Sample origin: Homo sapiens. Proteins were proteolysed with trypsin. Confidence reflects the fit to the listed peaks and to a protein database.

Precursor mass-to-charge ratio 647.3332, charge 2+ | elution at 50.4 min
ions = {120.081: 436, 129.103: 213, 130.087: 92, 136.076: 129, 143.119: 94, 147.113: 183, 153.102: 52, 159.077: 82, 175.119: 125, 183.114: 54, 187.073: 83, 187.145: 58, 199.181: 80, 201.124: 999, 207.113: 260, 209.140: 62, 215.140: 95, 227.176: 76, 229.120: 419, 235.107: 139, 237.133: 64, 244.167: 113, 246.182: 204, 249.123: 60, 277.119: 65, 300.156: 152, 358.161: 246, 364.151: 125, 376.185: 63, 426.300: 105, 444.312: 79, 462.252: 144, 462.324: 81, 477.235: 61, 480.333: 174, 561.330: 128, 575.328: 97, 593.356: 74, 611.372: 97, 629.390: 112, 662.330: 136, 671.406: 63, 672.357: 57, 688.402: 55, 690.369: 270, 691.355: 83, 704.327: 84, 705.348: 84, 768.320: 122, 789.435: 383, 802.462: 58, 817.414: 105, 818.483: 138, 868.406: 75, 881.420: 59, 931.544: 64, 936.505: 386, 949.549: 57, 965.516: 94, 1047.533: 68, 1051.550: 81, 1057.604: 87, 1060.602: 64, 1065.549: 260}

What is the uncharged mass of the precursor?
Evaluating 2 × (m/z − 1.00728) gives 1292.652 Da.

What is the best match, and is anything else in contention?
1) DLQ[+0.9840]FVEVTDVK (prob. 99%)

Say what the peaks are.
201.124: a2, 120.081: imm. F, 229.120: b2, 936.505: y8, 789.435: y7, 690.369: y6, 1065.549: y9, 358.161: b3, 129.103: y1-H2O, 246.182: y2, 147.113: y1, 462.252: y4, 561.330: y5, 130.087: y1-NH3, 1047.533: y9-H2O, 277.119: internal-Q[+0.9840]F, 376.185: internal-Q[+0.9840]FV, 249.123: internal-Q[+0.9840]F-CO, 672.357: y6-H2O

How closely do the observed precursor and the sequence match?
Using the theoretical m/z of 647.3323, one obtains an error of +1.4 ppm.

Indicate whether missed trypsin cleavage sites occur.
It has none.

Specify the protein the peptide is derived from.
Fibronectin (FN1, P02751), residues 912 to 922.